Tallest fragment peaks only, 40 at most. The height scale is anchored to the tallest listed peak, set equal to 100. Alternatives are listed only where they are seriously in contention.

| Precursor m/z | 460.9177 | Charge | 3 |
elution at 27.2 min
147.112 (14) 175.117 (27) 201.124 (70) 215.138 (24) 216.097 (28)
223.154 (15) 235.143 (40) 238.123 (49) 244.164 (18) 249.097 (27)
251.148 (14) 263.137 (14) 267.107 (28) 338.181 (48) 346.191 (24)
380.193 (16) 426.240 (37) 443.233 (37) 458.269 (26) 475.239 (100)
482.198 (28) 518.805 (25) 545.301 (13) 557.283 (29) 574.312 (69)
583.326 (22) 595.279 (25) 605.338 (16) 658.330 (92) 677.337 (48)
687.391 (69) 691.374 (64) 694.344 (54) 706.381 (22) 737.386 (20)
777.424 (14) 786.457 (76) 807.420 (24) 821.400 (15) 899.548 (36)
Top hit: SQEHIVLVHYR 99%
Theoretical neutral mass: 1379.7310 Da | Error: +0.2 ppm | Bonds covered: 9 of 10 | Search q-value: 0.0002 | Measured neutral mass: 1379.731 Da | Order not fixed by the main ion series: S1-Q2
What each peak is: 175.117 is y_1, 338.181 is y_2, 475.239 is y_3, 238.123 is y_3^2, 574.312 is y_4, 687.391 is y_5, 786.457 is y_6, 899.548 is y_7, 518.805 is y_8^2, 583.326 is y_9^2, 216.097 is b_2, 482.198 is b_4, 595.279 is b_5, 694.344 is b_6, 557.283 is y_4-NH3, 223.154 is internal HI-CO, 249.097 is internal EH-H2O, 251.148 is internal HI, 267.107 is internal EH, 380.193 is internal EHI

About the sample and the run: The sample comes from Arabidopsis thaliana. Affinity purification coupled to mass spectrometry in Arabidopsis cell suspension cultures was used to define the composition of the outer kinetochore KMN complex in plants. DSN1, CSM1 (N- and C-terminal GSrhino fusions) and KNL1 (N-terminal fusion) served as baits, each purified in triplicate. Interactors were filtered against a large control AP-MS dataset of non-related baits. Sample details: material: cell suspension culture; extract: GSrhino affinity purification, on-bead digest. Peptides were generated by digestion with trypsin. Measured on Q Exactive.